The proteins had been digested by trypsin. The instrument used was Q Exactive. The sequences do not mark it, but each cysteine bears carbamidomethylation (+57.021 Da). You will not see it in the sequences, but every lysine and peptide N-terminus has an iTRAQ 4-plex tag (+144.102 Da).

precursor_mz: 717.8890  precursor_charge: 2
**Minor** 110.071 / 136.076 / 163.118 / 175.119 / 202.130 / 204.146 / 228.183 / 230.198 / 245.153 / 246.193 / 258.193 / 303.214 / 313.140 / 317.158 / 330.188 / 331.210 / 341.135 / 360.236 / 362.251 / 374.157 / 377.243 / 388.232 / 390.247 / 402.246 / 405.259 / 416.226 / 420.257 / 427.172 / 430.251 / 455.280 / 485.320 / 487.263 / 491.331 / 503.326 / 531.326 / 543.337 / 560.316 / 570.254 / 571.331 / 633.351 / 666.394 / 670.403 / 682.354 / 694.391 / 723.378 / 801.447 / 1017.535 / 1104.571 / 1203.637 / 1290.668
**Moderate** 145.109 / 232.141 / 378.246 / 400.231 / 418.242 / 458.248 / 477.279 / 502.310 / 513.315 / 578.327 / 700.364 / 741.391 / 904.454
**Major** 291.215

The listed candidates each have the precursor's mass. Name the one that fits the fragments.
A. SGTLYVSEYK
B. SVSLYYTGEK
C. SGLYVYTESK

B, peptide SVSLYYTGEK. Series b and y, matched ions: 3 for A, 14 for B and 5 for C.

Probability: 99%
Fragment ions: {"immonium Y": 136.076, "intact tag": 145.109, "a1": 204.146, "b1": 232.141, "y1": 291.215, "a2": 303.214, "b2": 331.210, "a3": 390.247, "b3-H2O": 400.231, "y2-H2O": 402.246, "b3": 418.242, "y2": 420.257, "y3": 477.279, "b4-H2O": 513.315, "b4": 531.326, "y4-H2O": 560.316, "y4": 578.327, "a5": 666.394, "b5": 694.391, "y5-H2O": 723.378, "y5": 741.391, "y6": 904.454, "y7": 1017.535, "y8": 1104.571, "y9": 1203.637}